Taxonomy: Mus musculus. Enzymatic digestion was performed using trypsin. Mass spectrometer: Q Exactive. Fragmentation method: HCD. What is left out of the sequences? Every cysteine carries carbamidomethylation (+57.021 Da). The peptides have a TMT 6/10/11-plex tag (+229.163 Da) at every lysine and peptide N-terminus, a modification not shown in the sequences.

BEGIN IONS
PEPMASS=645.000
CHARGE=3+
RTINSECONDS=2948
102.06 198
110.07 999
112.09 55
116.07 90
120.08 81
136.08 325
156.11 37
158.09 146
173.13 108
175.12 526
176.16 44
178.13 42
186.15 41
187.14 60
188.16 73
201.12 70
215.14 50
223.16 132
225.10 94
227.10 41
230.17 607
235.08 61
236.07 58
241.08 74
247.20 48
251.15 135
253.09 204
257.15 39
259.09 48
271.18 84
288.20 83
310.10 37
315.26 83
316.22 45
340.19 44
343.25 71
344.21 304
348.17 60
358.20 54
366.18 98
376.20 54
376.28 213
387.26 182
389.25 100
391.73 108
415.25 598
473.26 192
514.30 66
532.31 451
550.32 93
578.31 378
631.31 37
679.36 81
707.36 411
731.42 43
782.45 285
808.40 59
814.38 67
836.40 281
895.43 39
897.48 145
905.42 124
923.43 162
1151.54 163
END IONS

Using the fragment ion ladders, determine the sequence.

A precursor at m/z 645.000 with charge 3+ means a neutral mass of 1931.978 Da.

Here is the y series, read from the C-terminus and starting from water plus a proton (19.018):
y1 175.12: +156.10 = R
y2 288.20: +113.08 = L/I
y3 389.25: +101.05 = T
y4 532.31: +143.06 = E(+14.02)
y6 782.45: +250.14 = a gap that fits H + L/I (order open)
y7 897.48: +115.03 = D
Step from the last y ion to MH+: 1035.51 = a gap that this step does not resolve

Here is the b series, read from the N-terminus and starting from a proton (1.007):
b1 344.21: +343.20 = N with the terminal +229.16
b2 415.25: +71.04 = A
b3 578.31: +163.06 = Y
b4 707.36: +129.05 = E
b5 836.40: +129.04 = E
b6 923.43: +87.03 = S
b8 1151.54: +228.11 = a gap that fits D + L/I, or E + V, or M + P (order open)

Between the cleavages of b 923.43 and y 897.48, by the precursor mass: 113.08 = L/I

From these steps alone: NAYEESLD<250.14>E[+14.0157]TLR. L is written for L/I.

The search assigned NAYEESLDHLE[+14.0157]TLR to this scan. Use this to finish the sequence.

250.14: HL, 250.143 by calculation
Peptide mass: 1931.979 Da (calculated).

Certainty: 90%
Peak identities: 102.06 -> E immonium | 110.07 -> H immonium | 112.09 -> R-NH3 immonium | 136.08 -> Y immonium | 158.09 -> y1-NH3 | 173.13 -> SL-CO internal | 175.12 -> y1 | 187.14 -> TL-CO internal | 201.12 -> SL internal | 215.14 -> TL internal | 223.16 -> HL-CO internal | 225.10 -> DH-CO internal | 230.17 -> tag ion | 241.08 -> EE-H2O internal | 251.15 -> HL internal | 253.09 -> DH internal | 257.15 -> LE[+14.0157] internal | 259.09 -> EE internal | 271.18 -> y2-NH3 | 288.20 -> y2 | 316.22 -> a1 | 340.19 -> LE[+14.0157]T-H2O internal | 344.21 -> b1 | 358.20 -> LE[+14.0157]T internal | 366.18 -> LDH internal | 387.26 -> a2 | 389.25 -> y3 | 391.73 -> y6 2+ | 415.25 -> b2 | 514.30 -> y4-H2O | 532.31 -> y4 | 550.32 -> a3 | 578.31 -> b3 | 679.36 -> a4 | 707.36 -> b4 | 782.45 -> y6 | 808.40 -> a5 | 836.40 -> b5 | 895.43 -> a6 | 897.48 -> y7 | 905.42 -> b6-H2O | 923.43 -> b6 | 1151.54 -> b8